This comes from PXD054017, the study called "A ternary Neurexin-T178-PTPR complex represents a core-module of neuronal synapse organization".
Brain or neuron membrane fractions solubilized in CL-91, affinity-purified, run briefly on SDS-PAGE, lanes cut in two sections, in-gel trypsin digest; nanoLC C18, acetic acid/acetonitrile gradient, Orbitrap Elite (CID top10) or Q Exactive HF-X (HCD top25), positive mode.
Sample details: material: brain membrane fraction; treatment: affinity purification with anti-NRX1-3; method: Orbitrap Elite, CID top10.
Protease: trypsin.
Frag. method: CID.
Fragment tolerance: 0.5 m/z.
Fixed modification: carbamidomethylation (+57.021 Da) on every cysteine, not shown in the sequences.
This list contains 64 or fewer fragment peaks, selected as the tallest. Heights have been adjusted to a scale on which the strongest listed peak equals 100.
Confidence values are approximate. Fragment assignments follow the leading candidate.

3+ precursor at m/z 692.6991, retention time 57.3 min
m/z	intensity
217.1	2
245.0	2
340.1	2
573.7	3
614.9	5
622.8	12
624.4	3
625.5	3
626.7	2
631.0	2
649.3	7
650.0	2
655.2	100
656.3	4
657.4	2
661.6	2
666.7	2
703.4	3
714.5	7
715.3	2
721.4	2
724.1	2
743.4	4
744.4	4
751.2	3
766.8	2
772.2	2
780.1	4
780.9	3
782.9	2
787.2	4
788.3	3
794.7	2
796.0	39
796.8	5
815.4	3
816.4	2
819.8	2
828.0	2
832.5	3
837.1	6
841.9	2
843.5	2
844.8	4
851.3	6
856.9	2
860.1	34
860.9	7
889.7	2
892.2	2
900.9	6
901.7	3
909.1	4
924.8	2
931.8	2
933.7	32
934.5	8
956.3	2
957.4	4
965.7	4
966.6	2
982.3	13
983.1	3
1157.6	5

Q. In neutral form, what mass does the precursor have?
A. The value is 2075.075 Da, the product of (m/z − 1.00728) and 3.

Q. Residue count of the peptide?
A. A total of 16 residues.

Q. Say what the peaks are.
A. 703.4 y5; 832.5 y6 +E; 1157.6 y9 +PVE; 714.5 y11^2 +NR; 796.0 y12^2 +Y; 860.1 y13^2 +K; 933.7 y14^2 +F; 982.3 y15^2 +P; 655.2 y15^3; 649.3 b5; 837.1 b13^2; 900.9 b14^2 +Q; 965.7 b15^2 +E; 815.4 y6-17; 622.8 b10^2 or y14^3; 816.4 y6-17 isotope

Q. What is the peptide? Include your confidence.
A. IPFKYNRPVEEWLQEK
Est. probability: 99%

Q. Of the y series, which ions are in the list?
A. y5, y6, y9, y11, y12, y13, y14 and y15.

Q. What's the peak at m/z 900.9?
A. You are looking at b14^2 at m/z 900.9, which corresponds to the first 14 residues (IPFKYNRPVEEWLQ), charge 2+.

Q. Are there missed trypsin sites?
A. Missed sites: 1, after K4.

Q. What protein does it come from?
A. Neurexin-3 (Nrxn3, Q6P9K9, Mus musculus), residues 1220 to 1235 (other genes whose proteins hold it: 2).